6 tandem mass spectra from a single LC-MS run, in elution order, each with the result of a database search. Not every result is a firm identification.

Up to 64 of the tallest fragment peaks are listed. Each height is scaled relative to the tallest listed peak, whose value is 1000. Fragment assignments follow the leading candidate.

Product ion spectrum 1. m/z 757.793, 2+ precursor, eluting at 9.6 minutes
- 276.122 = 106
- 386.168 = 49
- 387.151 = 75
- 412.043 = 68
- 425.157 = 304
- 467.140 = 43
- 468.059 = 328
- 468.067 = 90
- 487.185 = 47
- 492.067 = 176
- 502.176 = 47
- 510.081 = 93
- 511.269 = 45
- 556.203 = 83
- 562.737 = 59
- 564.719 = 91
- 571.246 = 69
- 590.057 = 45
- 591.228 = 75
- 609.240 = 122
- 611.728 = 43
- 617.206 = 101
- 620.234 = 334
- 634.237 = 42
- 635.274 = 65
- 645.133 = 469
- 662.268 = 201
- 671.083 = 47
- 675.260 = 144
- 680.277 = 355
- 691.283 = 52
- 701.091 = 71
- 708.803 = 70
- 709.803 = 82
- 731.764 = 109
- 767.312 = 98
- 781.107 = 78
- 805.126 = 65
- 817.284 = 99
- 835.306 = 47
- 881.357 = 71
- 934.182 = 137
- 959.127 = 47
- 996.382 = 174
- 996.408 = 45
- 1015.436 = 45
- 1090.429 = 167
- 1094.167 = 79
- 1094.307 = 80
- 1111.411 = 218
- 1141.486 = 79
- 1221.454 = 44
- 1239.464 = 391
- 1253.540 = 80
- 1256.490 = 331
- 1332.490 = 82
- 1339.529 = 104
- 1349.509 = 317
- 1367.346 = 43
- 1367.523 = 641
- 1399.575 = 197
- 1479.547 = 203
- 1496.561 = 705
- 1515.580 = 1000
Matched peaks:
276.122: y2+ +QE
634.237: y5+ +DDQ
835.306: y7+ +SN
1090.429: y10+ +PSA
425.157: b3+ +SRT(+79.97)
609.240: b5+ +PS
680.277: b6+ +A
767.312: b7+ +S
881.357: b8+ +N
996.382: b9+ +D
1111.411: b10+ +D
556.203: b10++
1239.464: b11+ +Q
620.234: b11++
1367.523: b12+ +Q
386.168: y3-H2O+
387.151: y3-NH3+
502.176: y4-NH3+
617.206: y5-NH3+
817.284: y7-H2O+
511.269: b5-H3PO4+
591.228: b5-H2O+
662.268: b6-H2O+
1141.486: b11-H3PO4+
1221.454: b11-H2O+
571.246: b11-H3PO4++
611.728: b11-NH3++
1349.509: b12-H2O+
635.274: b12-H3PO4++
675.260: b12-H2O++
1339.529: a12+
708.803: precursor-H3PO4++
Best hit: SRT(+79.97)PSASNDDQQE (confidence 0.70); S(+79.97)RTPSASNDDQQE (confidence 0.30)
Taxon: Homo sapiens; Observed mass: 1513.571 Da

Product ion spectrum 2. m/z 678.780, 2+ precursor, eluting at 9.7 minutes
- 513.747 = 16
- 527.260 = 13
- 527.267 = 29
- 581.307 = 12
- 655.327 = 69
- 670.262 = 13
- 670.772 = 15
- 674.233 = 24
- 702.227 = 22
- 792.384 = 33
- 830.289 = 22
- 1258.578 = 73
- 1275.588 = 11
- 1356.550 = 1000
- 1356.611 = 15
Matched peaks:
527.267: y4+
655.327: y5+ +Q
792.384: y6+ +H
513.747: y8++ +SF
702.227: b5+
830.289: b6+ +Q
674.233: a5+
670.262: precursor-NH3++
1356.550: precursor+
Best hit: SY(+79.97)SFHQSQHR (confidence 0.75); S(+79.97)YSFHQSQHR (confidence 0.15)
Taxon: Homo sapiens; Observed mass: 1355.545 Da

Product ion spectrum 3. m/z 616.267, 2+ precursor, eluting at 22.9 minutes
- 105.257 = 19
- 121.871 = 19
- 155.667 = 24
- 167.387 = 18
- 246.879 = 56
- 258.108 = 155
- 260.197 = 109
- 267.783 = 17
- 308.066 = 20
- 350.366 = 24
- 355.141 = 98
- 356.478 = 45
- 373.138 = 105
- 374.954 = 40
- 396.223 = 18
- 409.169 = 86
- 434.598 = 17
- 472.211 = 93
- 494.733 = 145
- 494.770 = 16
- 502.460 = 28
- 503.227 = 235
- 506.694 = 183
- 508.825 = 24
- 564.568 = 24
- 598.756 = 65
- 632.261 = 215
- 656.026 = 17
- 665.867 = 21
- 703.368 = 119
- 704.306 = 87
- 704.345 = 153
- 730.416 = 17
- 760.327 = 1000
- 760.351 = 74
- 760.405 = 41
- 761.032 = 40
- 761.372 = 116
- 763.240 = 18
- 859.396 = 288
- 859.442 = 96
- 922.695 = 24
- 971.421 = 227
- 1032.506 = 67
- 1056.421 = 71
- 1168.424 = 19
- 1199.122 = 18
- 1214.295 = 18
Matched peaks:
260.197: y2+ +LK
503.227: y3+ +Y(+79.97)
760.327: y6+ +GAE
859.396: y7+ +V
373.138: b3+ +EDQ
258.108: int GAE
Best hit: EDQVGAEY(+79.97)LK (confidence 0.99)
Molecular formula: C50H79N12O22P; Taxon: Homo sapiens; Observed mass: 1230.519 Da

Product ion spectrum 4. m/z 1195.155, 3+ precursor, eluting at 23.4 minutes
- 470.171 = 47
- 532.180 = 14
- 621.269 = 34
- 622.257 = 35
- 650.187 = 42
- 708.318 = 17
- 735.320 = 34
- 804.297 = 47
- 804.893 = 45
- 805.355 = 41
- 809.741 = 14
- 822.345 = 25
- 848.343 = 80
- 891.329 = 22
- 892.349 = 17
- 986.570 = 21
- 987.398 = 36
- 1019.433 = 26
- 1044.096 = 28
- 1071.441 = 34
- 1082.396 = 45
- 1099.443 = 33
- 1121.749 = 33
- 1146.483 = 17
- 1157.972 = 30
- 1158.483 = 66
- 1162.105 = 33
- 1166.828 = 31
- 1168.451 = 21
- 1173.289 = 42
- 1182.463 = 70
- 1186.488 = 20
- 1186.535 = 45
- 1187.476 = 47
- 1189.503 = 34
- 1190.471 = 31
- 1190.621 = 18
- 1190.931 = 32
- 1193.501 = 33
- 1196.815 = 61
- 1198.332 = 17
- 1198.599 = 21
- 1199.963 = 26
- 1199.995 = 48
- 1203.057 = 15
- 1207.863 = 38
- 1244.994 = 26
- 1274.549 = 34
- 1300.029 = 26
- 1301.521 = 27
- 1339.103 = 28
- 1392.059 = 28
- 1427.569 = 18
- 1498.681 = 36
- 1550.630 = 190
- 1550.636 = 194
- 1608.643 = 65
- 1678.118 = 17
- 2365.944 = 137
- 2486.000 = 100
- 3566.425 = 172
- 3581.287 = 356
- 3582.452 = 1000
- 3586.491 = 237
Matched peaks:
804.297: y7+
891.329: y8+ +S
1182.463: y10+ +YQ
1550.630: y14+
1300.029: y25++
621.269: b6+
822.345: b8+ +SN
1099.443: b10+ +YN
1186.488: b11+ +S
1427.569: b14+ +PGS
1190.471: y23-H2O++
1082.396: b10-NH3+
1168.451: b11-H2O+
1158.483: a11+
Best hit: QGGYSQSNYNSPGSGQNYSGPPSSYQSSQGGY(+79.97)GR (confidence 0.50); QGGYSQSNYNSPGSGQNYSGPPSSYQSS(+79.97)QGGYGR (confidence 0.35)
Taxon: Homo sapiens; Observed mass: 3582.443 Da

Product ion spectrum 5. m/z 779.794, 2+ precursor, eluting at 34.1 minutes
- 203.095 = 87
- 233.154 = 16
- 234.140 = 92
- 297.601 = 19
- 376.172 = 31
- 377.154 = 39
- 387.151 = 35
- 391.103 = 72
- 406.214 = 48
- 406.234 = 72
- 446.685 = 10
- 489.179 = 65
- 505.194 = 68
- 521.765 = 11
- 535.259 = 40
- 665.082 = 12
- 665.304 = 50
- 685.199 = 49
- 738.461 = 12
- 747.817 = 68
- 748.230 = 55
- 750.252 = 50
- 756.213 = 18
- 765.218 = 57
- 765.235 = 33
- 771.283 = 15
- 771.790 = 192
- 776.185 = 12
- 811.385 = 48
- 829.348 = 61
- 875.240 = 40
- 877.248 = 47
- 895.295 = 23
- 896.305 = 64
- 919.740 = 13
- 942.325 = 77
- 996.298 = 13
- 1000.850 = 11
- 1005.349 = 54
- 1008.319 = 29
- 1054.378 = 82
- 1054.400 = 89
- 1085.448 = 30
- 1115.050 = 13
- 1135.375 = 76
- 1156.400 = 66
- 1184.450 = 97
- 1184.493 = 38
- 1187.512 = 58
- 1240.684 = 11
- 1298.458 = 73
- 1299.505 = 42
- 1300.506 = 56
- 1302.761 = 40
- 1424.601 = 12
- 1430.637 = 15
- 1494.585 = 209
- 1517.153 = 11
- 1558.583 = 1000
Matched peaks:
406.214: y3+ +QMK
535.259: y4+ +E
1054.400: y7+ +Y(+79.97)FE
1298.458: y9+ +DE
505.194: b4+
748.230: b5+ +Y(+79.97)
895.295: b6+ +F
1135.375: b8-H2O+
771.283: precursor-NH3++
1558.583: precursor+
Best hit: M(+15.99)LDEY(+79.97)FEEQMK (confidence 0.90)
Molecular formula: C64H96N13O26PS2; Taxon: Homo sapiens; Observed mass: 1557.573 Da

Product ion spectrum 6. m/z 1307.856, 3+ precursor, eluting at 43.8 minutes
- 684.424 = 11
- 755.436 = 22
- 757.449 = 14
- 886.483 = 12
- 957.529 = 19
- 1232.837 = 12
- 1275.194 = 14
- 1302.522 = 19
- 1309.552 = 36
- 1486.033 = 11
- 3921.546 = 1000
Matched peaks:
755.436: y7+
886.483: y8+ +M
957.529: y9+ +A
1275.194: precursor-H3PO4+++
3921.546: precursor+
Best hit: IDEPSTPY(+79.97)HSMMGDDEDAC(+57.02)SDTEATEAMAPDILAR (confidence 0.20); IDEPST(+79.97)PYHSMMGDDEDAC(+57.02)SDTEATEAMAPDILAR (confidence 0.10); IDEPS(+79.97)TPYHSMMGDDEDAC(+57.02)SDTEATEAMAPDILAR (confidence 0.05); IDEPSTPYHSMMGDDEDAC(+57.02)S(+79.97)DTEATEAMAPDILAR (confidence 0.05)
Observed mass: 3920.546 Da

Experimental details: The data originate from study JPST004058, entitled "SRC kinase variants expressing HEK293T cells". Sampled organism(s): Homo sapiens. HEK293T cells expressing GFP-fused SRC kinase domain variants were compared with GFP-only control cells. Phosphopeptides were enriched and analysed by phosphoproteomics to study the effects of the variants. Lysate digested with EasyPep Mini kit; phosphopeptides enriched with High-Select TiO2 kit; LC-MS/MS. Conditions of this sample: strain: HEK293T; material: cell lysate; extract: TiO2 phosphopeptide enrichment. Cleavage enzyme: trypsin.